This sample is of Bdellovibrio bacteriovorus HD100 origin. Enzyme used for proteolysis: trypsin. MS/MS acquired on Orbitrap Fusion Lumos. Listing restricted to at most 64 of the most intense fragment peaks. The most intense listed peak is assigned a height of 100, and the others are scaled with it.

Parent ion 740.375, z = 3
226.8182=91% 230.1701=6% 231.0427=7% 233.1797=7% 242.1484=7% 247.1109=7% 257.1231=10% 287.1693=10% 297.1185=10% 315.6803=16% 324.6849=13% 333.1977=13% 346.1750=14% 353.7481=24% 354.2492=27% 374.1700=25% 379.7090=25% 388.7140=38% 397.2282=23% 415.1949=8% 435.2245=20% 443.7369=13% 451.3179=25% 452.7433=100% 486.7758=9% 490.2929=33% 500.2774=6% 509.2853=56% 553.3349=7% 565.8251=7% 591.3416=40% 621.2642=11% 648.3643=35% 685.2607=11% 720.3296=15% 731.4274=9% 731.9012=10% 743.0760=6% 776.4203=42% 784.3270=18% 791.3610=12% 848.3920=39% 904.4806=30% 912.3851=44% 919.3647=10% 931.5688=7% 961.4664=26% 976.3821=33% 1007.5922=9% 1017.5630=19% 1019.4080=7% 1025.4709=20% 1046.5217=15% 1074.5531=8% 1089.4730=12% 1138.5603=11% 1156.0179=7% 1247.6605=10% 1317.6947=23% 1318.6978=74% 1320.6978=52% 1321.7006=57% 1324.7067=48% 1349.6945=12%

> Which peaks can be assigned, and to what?
685.26 y5, 919.36 y7, 976.38 y8, 1089.47 y9, 490.29 b2, 591.34 b3, 648.36 b4, 776.42 b5, 904.48 b6, 1017.56 b7, 621.26 y5-CH4SO, 784.33 y6-CH4SO, 912.39 y8-CH4SO, 1025.47 y9-CH4SO, 1138.56 y10-CH4SO

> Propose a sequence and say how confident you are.
[+304.2071]-GQTGQQLLLGAYSEM[+15.9949]M[+15.9949]R (firm, 99%)

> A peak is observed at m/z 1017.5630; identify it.
The peak at m/z 1017.5630 is the ion b7, which here means the first 7 residues (GQTGQQL), charge 1+.

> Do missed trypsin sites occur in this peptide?
There are none.

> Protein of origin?
succinate dehydrogenase (sdhA, Q6MRQ0), residues 162 to 178.

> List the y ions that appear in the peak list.
y5, y7, y8 and y9.